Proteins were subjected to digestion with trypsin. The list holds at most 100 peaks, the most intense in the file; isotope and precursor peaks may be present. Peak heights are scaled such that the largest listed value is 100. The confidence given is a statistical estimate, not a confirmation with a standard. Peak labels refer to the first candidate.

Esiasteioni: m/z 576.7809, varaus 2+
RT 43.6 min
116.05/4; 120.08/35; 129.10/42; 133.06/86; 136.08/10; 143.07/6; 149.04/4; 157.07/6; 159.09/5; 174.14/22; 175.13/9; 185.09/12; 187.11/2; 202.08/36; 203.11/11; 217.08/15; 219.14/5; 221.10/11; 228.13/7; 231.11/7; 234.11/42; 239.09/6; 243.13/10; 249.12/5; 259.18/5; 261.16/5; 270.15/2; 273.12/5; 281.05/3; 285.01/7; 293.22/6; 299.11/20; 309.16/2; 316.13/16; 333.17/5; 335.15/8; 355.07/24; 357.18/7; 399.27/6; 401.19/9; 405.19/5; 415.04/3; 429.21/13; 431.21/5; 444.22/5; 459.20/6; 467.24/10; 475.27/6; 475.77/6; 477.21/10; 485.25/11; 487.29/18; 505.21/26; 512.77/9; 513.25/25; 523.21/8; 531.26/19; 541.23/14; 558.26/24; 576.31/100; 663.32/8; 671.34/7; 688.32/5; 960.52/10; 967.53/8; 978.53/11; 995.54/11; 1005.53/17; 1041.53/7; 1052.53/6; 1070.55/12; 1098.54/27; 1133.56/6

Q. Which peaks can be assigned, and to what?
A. 133.06 y_1, 234.11 y_2, 335.15 y_3, 202.08 b_2, 316.13 b_3, 429.21 b_4, 558.26 b_5, 671.34 b_6, 217.08 y_2-NH3, 541.23 b_5-NH3, 120.08 immonium F

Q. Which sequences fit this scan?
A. NSNIELFTTN
Confidence: 99%